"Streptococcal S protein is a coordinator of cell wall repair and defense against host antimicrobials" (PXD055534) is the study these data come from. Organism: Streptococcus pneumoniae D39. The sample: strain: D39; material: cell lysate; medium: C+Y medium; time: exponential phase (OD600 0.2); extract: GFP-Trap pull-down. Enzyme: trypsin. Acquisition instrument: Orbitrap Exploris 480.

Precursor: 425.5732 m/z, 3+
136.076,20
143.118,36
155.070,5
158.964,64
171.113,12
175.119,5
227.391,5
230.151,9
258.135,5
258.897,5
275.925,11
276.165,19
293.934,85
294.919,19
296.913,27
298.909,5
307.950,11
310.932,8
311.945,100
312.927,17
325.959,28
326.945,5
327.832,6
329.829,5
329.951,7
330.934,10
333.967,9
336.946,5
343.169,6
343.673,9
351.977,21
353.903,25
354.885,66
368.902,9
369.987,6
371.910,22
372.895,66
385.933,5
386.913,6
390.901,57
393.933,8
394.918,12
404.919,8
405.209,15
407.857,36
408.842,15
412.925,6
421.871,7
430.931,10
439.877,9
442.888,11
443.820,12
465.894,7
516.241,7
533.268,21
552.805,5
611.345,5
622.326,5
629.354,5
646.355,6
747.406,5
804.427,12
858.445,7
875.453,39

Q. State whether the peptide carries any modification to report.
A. No, none to report.

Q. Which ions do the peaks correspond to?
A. 175.119: y1 | 276.165: y2 | 405.209: y3 | 533.268: y4 | 646.355: y5 | 747.406: y6 | 804.427: y7 | 875.453: y8 | 552.805: y10++ | 171.113: b2 | 629.354: b7 | 516.241: y4-NH3 | 258.135: y4-H2O++ | 858.445: y8-NH3 | 611.345: b7-H2O | 143.118: a2

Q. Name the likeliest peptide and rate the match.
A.
1. AVTKAGTLQETR | almost certain

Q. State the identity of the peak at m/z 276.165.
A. The ion y2 gives the peak at m/z 276.165; it corresponds to the last 2 residues (TR), charge 1+.

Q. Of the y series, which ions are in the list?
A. y1, y2, y3, y4, y5, y6, y7, y8 and y10.

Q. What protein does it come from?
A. Small ribosomal subunit protein bS21 (rpsU, Q04JT6), residues 22 to 33.